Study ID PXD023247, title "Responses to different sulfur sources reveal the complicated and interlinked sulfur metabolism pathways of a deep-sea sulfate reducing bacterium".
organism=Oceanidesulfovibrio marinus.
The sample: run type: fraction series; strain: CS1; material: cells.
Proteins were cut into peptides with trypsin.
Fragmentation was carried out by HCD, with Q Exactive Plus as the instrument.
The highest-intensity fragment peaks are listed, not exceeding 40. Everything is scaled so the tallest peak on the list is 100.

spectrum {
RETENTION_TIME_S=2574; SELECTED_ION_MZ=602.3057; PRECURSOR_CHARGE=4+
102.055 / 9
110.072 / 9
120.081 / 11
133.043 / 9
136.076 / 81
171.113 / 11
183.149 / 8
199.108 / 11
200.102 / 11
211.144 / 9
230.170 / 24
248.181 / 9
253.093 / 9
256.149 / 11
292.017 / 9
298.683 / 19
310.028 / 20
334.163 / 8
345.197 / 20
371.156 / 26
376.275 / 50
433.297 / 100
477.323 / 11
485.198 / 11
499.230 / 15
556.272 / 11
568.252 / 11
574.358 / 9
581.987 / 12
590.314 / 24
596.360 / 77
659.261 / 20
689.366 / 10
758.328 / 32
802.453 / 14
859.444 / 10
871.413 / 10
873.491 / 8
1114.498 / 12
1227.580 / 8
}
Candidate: HDFVC(+57.02)VIEGGLPTGDGGVYGK(+229.16)
Estimated confidence: 99%
Monoisotopic mass: 2405.1888 Da
Measured neutral mass: 2405.194 Da
Order not fixed by the main ion series: H1-D2, F3-V4, E8-G10, P12-V18
Annotated peaks: {"imm E": 102.055, "imm H": 110.072, "imm F": 120.081, "imm C(cam)": 133.043, "imm Y": 136.076, "int. GL": 171.113, "int. LP-CO": 183.149, "int. PT": 199.108, "int. LP": 211.144, "cleaved tag": 230.170, "b2": 253.093, "y3++": 298.683, "int. PTGD": 371.156, "y1": 376.275, "y2": 433.297, "int. PTGDGG": 485.198, "b4": 499.230, "y10++": 590.314, "y3": 596.360, "b5": 659.261, "b6": 758.328, "b7": 871.413, "b10": 1114.498, "b11": 1227.580}